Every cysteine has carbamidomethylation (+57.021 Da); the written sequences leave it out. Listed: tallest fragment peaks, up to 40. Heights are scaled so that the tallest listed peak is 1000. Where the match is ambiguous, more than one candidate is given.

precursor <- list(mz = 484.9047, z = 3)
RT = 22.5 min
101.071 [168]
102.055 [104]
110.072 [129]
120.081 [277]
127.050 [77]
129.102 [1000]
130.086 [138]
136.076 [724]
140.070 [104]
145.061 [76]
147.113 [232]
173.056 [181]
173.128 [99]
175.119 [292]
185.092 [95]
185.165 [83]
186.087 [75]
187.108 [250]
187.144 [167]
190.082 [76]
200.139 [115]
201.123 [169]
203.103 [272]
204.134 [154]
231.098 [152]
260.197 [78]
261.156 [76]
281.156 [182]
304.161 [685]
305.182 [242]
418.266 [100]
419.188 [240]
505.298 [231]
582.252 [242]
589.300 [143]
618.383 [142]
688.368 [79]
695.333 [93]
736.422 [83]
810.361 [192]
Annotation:
m/z 175.119: y1
m/z 304.161: y2
m/z 419.188: y3
m/z 582.252: y4
m/z 695.333: y5
m/z 810.361: y6
m/z 173.056: b2
m/z 145.061: a2
m/z 101.071: immonium Q
m/z 102.055: immonium E
m/z 136.076: immonium Y
Top hit: DGQTLKDLYDER
Confidence: 99%
Close rivals: none
Elemental formula: C61H97N17O24
Monoisotopic mass: 1451.6892 Da
Error: +2.1 ppm
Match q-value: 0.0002
Order taken from the database: D1-G2, Q3-K6

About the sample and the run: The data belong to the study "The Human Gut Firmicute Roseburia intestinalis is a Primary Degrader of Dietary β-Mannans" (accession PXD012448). The sample was obtained from Roseburia intestinalis L1-82. The protease used was trypsin. Data were collected with HCD fragmentation on Q Exactive.